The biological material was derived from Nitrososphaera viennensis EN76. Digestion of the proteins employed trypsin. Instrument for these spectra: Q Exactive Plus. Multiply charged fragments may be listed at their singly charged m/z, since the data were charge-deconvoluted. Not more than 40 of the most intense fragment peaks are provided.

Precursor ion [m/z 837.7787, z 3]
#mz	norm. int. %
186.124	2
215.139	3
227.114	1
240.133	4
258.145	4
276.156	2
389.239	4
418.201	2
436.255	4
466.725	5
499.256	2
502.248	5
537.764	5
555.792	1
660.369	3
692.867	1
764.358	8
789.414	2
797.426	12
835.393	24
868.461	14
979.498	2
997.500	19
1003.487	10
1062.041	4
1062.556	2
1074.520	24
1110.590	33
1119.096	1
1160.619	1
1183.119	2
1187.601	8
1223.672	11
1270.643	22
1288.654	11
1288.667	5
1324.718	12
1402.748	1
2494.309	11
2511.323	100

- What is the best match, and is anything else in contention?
  SREVYEAPAALTIIEAHRDLEK
Est. probability: 99%

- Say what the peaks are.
  y_2 276.156
y_3 389.239
y_5 660.369
y_6 797.426
y_7 868.461
y_8 997.500
y_8++ 499.256
y_9 1110.590
y_9++ 555.792
y_10 1223.672
y_11 1324.718
b_6 764.358
b_7 835.393
b_7++ 418.201
b_8++ 466.725
b_9 1003.487
b_9++ 502.248
b_10 1074.520
b_10++ 537.764
b_11 1187.601
b_12 1288.654
b_19++ 1062.041
b_21++ 1183.119
y_2-H2O 258.145
y_8-H2O 979.498
b_2-NH3 227.114
b_12-H2O 1270.643
b_13-NH3++ 692.867
precursor 2511.323
int(LT) 215.139
int(APA) 240.133

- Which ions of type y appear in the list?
  y2, y3, y5, y6, y7, y8, y9, y10 and y11.

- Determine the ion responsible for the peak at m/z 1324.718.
  The ion at m/z 1324.718 is y_11, corresponding to the last 11 residues (TIIEAHRDLEK), charge 1+.

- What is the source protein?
  Argininosuccinate synthase (argG, A0A060HL48), residues 271 to 292.

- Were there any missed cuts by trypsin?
  The chain stayed uncut after R2 and R18, which makes 2.